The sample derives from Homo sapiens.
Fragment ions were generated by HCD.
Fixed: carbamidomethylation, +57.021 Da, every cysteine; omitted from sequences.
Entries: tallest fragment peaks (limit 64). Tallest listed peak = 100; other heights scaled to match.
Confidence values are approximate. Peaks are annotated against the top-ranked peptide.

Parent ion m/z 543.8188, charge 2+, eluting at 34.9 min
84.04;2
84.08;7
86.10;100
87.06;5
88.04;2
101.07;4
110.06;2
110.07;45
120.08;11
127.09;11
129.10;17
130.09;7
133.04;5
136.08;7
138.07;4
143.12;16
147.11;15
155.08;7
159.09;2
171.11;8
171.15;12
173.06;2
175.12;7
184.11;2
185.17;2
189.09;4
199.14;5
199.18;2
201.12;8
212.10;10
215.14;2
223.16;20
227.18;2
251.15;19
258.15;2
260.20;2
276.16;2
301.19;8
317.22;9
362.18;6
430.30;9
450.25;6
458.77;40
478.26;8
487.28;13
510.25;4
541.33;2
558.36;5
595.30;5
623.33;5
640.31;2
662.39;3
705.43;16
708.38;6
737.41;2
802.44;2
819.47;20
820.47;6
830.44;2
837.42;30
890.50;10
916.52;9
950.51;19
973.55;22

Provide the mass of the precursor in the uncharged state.
M = (m/z − 1.00728) × 2 = 1085.623 Da.

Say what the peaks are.
147.11	y1 +K
260.20	y2 +L
317.22	y3 +G
430.30	y4 +L
558.36	y5 +Q
705.43	y6 +F
819.47	y7 +N
916.52	y8 +P
458.77	y8 2+
973.55	y9 +G
487.28	y9 2+
171.11	b2 +IG
129.10	y1-H2O
130.09	y1-NH3
541.33	y5-NH3
802.44	y7-NH3
450.25	y8-NH3 2+
640.31	b6-NH3
143.12	a2
127.09	internal GP-CO
155.08	internal GP
184.11	internal PN-CO
212.10	internal PN
84.04	Imm-Q-NH3
84.08	Imm-K-NH3
86.10	Imm-L/I
87.06	Imm-N
101.07	Imm-Q
120.08	Imm-F

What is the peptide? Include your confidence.
* IGPNFQLGLK (99%)

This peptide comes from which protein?
Calponin-3 (CNN3, Q15417), residues 44 to 53.

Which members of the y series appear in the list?
y1, y2, y3, y4, y5, y6, y7, y8 and y9.

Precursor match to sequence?
The expected m/z is 543.8189, making the error -0.3 ppm.